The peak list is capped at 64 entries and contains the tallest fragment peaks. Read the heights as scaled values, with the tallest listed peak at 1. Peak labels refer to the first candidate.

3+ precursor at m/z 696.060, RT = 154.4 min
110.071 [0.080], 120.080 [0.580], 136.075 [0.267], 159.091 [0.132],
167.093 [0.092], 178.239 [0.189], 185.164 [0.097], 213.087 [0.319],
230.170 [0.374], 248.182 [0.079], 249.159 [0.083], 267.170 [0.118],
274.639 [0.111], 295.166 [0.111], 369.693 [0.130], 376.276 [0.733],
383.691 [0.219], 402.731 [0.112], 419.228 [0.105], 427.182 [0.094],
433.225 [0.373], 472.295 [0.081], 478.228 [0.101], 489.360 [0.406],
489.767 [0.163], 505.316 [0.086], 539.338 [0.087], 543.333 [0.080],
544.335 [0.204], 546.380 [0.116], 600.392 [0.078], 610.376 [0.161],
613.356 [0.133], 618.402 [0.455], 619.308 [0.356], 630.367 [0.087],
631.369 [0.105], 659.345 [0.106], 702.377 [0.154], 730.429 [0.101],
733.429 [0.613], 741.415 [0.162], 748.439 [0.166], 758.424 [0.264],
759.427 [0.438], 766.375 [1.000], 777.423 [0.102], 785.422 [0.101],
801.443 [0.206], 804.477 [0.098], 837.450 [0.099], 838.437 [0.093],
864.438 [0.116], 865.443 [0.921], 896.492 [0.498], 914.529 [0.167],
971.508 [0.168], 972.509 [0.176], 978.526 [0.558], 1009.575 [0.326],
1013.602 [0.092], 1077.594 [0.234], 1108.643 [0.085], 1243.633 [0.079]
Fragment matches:
120.080 immonium F
136.075 immonium Y
230.170 intact tag
376.276 y1
489.360 y2
600.392 y3-H2O
618.402 y3
619.308 b5
702.377 b6-CH4SO
733.429 y4
766.375 b6
801.443 b7-CH4SO
837.450 a7
865.443 b7
896.492 y5
914.529 b8-CH4SO
978.526 b8
1009.575 y6
1013.602 b9-CH4SO
1077.594 b9
1108.643 y7
Best candidate: [TMT6plex]-GM[Oxidation]GGAFVLVLYDELK[TMT6plex]
Reliability: 50%
Other candidates: [TMT6plex]-GM[Oxidation]GGAFVLVLYDEIK[TMT6plex] (confidence 50%)
Measured neutral mass: 2085.158 Da

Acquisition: The sample comes from Felis catus. Conditions of this sample: material: kidney medulla. Digestion enzyme: trypsin. Run on Orbitrap Fusion Lumos.